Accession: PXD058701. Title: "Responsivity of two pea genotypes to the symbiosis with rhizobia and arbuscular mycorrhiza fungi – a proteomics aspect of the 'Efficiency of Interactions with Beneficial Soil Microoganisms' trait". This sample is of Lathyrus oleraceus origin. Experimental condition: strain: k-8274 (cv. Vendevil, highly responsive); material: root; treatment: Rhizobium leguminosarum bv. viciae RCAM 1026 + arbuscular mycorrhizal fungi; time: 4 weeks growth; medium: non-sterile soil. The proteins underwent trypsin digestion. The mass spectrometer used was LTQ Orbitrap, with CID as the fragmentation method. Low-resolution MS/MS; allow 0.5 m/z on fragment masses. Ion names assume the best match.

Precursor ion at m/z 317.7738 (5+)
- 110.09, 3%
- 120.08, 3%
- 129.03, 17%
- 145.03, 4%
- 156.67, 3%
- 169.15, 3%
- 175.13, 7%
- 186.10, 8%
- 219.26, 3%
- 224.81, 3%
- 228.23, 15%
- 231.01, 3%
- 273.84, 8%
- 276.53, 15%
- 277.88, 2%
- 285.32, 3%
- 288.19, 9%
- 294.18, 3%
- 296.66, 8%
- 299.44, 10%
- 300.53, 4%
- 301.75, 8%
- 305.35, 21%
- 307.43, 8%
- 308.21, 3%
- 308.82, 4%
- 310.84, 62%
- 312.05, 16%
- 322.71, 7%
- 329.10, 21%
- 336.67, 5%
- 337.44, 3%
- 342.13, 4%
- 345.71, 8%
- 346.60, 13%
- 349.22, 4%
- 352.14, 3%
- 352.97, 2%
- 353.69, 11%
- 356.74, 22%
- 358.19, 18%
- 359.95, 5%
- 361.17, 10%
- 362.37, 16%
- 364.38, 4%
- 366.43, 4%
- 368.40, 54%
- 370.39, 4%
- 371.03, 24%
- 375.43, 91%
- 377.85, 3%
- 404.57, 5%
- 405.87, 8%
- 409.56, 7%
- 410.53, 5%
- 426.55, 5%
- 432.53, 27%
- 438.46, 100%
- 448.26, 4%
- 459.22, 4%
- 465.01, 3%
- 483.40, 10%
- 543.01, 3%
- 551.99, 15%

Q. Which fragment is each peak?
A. y1 = 175.13 | y3 = 459.22 | y6^2 = 345.71 | y9^2 = 551.99 | y9^3 = 368.40 | y11^3 = 438.46 | b2 = 145.03 | b6^2 = 310.84 | b8^3 = 299.44 | b7-H2O^2 = 375.43 | y4^2 or y7^3 = 273.84 | y8^2 or b5 = 483.40 | imm. H = 110.09 | imm. F = 120.08

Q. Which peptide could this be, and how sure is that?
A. SGKPLHFKGSSFHR
How sure: 0.99

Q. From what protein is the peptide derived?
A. Peptidyl-prolyl cis-trans isomerase (KIW84_074055, A0A9D4VQB0, Pisum sativum), residues 49 to 62.

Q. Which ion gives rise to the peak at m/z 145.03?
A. Peak at m/z 145.03, assigned b2: the first 2 residues (SG), charge 1+.